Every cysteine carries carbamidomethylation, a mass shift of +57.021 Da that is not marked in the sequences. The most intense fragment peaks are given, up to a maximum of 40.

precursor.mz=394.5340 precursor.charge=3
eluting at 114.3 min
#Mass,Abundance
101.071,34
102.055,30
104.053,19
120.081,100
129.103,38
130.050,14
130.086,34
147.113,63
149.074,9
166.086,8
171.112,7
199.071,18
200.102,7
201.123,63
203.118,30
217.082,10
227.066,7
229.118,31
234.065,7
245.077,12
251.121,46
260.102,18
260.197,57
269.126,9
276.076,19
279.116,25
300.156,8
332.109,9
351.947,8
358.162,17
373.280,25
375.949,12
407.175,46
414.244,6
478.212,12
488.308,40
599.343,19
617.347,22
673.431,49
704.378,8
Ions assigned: 101.07 is imm(Q), 102.06 is imm(E), 104.05 is imm(M), 120.08 is imm(F), 129.10 is y1-18, 130.09 is y1-17, 147.11 is y1, 199.07 is SE-18 internal, 200.10 is QA internal, 201.12 is DL-28 internal, 217.08 is SE internal, 227.07 is ED-18 internal, 229.12 is DL internal, 245.08 is ED internal, 251.12 is a2, 260.20 is y2, 279.12 is b2, 332.11 is SED internal, 358.16 is EDL internal, 373.28 is y3, 407.18 is b3, 478.21 is b4, 488.31 is y4, 599.34 is y5-18, 617.35 is y5, 704.38 is y6
Leading candidate: FMQASEDLLK - high
Precursor error: +0.3 ppm
Share of listed intensity explained: 80%
Bond coverage: 8 of 9
Precursor neutral mass: 1180.580 Da
Order taken from the database: F1-M2

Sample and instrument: The sample was taken from Homo sapiens. Experimental condition: material: colorectal tissue, microdissected cells (FFPE); clinical group: cancer. Enzyme used for proteolysis: trypsin. Ion dissociation was performed by HCD.